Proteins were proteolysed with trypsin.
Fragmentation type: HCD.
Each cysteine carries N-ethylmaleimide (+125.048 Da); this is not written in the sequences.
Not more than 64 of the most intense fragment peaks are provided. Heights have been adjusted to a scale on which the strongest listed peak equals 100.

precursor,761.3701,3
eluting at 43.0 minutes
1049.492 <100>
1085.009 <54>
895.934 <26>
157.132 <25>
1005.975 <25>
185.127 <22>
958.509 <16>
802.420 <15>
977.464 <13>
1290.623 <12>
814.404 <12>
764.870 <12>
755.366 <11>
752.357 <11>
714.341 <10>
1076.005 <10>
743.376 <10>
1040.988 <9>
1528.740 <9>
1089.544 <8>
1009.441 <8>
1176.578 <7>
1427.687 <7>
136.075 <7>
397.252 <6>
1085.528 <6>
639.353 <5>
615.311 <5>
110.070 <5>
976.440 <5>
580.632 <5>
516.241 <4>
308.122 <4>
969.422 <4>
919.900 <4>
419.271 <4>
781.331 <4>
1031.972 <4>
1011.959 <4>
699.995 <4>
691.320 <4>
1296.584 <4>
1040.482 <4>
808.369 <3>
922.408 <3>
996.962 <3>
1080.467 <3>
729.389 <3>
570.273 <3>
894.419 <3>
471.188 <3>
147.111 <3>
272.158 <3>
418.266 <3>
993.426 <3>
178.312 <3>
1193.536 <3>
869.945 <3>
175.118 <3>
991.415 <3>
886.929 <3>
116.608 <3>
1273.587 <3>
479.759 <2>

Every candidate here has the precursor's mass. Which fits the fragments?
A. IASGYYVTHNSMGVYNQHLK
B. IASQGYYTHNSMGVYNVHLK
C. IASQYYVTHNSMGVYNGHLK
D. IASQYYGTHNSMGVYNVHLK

Answer: A
Matched b and y ions: 23 for A, 8 for B, 8 for C and 8 for D.

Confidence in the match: very strong
Labelled peaks: 110.070 (H immonium), 136.075 (Y immonium), 147.111 (y1), 157.132 (a2), 185.127 (b2), 272.158 (b3), 308.122 (int(SGY)), 397.252 (y3), 471.188 (int(SGYY)), 479.759 (y8++), 639.353 (y5), 691.320 (b13++), 699.995 (y18+++), 714.341 (y12++), 755.366 (prec-H2O+++), 764.870 (y13++), 802.420 (y6), 814.404 (y14++), 886.929 (y15-H2O++), 895.934 (y15++), 958.509 (y8), 977.464 (y16++), 996.962 (y17-H2O++), 1005.975 (y17++), 1011.959 (b18++), 1040.482 (y18-H2O++), 1040.988 (y18-NH3++), 1049.492 (y18++), 1076.005 (y19-H2O++), 1085.009 (y19++), 1089.544 (y9), 1176.578 (y10), 1273.587 (y11-NH3), 1290.623 (y11), 1427.687 (y12), 1528.740 (y13)